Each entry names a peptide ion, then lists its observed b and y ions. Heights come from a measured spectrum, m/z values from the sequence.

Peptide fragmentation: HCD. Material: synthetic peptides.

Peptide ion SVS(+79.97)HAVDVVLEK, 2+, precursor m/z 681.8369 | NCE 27
147.113	100	y1
187.108	6	b2
276.155	55	y2
354.106	12	b3
389.239	58	y3
487.721	9	b9^2
488.308	21	y4
491.165	9	b4
505.287	46	y9^2
562.202	17	b5
588.787	82	y10^2
661.271	15	b6
702.403	41	y6
776.297	24	b7
801.472	57	y7
872.509	63	y8
875.366	26	b8
974.434	36	b9
1009.568	11	y9
1087.518	21	b10
1176.566	4	y10
1216.561	11	b11

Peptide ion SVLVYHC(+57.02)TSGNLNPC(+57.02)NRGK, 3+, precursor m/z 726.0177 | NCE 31
147.113	16	y1
187.108	33	b2
300.192	27	b3
366.185	40	y6^2
399.260	7	b4
423.206	9	y7^2
565.280	7	y10^2
634.309	11	y5
666.324	7	b12^2
731.362	100	y6
739.335	16	y13^2
807.865	31	y14^2
845.405	27	y7
889.396	27	y15^2
908.909	4	b16^2
938.931	22	y16^2
958.489	11	y8
986.959	11	b17^2
995.473	27	y17^2
1218.557	29	b11
1331.641	7	b12
1477.663	4	y13

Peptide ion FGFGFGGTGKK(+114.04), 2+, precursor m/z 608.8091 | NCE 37
205.097	69	b2
261.156	37	y1
352.166	11	b3
389.251	35	y2
409.187	11	b4
446.272	47	y3
547.320	40	y4
604.341	51	y5
661.363	100	y6
808.431	36	y7
865.453	64	y8
1012.521	10	y9
1069.542	11	y10

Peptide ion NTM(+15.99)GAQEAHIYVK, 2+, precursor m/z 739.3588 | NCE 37
147.113	100	y1
216.098	51	b2
246.181	56	y2
363.133	23	b3
409.245	88	y3
522.329	39	y4
659.388	41	y5
730.425	42	y6
859.467	30	y7
956.389	12	b9
987.526	35	y8
1115.584	63	y10
1262.620	17	y11

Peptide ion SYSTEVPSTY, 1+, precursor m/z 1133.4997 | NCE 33
182.081	9	y1
251.103	21	b2
283.129	39	y2
338.135	10	b3
370.161	11	y3
439.182	3	b4
467.214	100	y4
566.282	13	y5
568.225	16	b5
667.293	5	b6

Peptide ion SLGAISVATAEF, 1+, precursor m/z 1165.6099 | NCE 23
295.129	3	y2
329.182	16	b4
442.266	30	b5
467.214	8	y4
529.298	19	b6
538.251	16	y5
628.366	51	b7
637.319	27	y6
699.404	71	b8
724.351	52	y7
800.451	56	b9
837.435	8	y8
871.488	70	b10
908.472	3	y9
965.494	11	y10
1000.531	100	b11

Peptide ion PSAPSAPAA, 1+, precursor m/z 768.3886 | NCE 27
185.092	1	b2
256.129	23	b3
258.145	38	y3
329.182	10	y4
353.182	7	b4
440.214	9	b5
511.251	100	b6
513.267	77	y6
584.304	22	y7
608.304	7	b7
671.336	2	y8
679.341	10	b8

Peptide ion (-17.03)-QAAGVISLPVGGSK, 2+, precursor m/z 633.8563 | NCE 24
147.113	1	y1
234.145	1	y2
254.114	4	b3
291.166	1	y3
311.135	36	b4
348.188	6	y4
410.203	92	b5
429.258	4	y9^2
447.256	1	y5
478.792	1	y10^2
507.303	1	y11^2
523.287	29	b6
542.822	2	y12^2
544.309	44	y6
610.320	7	b7
657.393	18	y7
744.425	100	y8
857.509	99	y9
956.578	2	y10
1013.599	1	y11